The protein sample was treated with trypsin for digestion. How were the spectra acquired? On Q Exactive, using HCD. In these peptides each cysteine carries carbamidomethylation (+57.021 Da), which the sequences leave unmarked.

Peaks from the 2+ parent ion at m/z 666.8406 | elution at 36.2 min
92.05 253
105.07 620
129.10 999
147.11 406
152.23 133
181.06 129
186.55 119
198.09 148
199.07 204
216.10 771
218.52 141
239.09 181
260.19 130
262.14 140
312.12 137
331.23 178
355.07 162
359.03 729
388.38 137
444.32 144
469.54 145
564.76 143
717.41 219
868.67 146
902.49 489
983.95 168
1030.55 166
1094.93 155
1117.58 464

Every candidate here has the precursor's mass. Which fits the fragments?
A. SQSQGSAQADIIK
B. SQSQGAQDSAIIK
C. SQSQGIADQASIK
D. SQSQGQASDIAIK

SQSQGQASDIAIK (D). b and y ions matched: 6 for A, 7 for B, 6 for C and 9 for D.

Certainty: 0.99
Labelled peaks:
- 129.10: y1-H2O+
- 147.11: y1+
- 198.09: b2-H2O+
- 199.07: b2-NH3+
- 216.10: b2+
- 260.19: y2+
- 331.23: y3+
- 444.32: y4+
- 717.41: y7+
- 902.49: y9+
- 1030.55: y10+
- 1117.58: y11+